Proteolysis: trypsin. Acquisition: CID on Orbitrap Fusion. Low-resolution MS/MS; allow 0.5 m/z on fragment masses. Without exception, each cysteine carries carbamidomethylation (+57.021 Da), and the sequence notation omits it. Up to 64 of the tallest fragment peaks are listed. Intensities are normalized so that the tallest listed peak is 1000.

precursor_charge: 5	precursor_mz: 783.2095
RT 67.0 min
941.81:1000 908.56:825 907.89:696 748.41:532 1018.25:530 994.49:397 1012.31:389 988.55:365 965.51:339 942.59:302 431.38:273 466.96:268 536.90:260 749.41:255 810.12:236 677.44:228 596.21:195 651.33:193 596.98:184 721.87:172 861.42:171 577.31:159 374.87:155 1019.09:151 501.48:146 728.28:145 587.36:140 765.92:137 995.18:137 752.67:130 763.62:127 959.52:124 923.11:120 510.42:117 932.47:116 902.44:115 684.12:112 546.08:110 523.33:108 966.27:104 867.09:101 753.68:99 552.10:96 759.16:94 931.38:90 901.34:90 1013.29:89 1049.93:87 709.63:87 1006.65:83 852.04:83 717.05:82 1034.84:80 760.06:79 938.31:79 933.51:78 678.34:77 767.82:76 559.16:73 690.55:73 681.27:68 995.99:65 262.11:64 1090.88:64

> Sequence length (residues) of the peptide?
Its length is 38 residues.

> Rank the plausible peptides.
HSGLAGPGAIASATPAPVHEFVLLDSDKAPQNWSIDSR 0.99

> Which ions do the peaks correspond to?
b9++ at 374.87, b10++ at 431.38, b11++ at 466.96, b12++ at 510.42, b6+ at 523.33, b13++ at 546.08, y5+ at 577.31, y10++ or b14-H2O++ at 587.36, y11++ or b21-H2O+++ at 651.33, b8+ at 677.44, b8+ isotope at 678.34, b9+ at 748.41, b9+ isotope at 749.41, y14++ at 810.12, y22+++ at 852.04, b10+ at 861.42, y24+++ at 907.89, y16++ at 923.11, b11+ at 932.47, b11+ isotope at 933.51, y25+++ at 941.81, y26+++ at 965.51, y27+++ at 994.49, y28+++ at 1018.25, b22++ at 1034.84

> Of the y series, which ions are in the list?
y5, y14, y16, y22, y24, y25, y26, y27 and y28.

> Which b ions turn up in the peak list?
b6, b8, b9, b10, b11, b12, b13 and b22.

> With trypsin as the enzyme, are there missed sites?
1: after K28.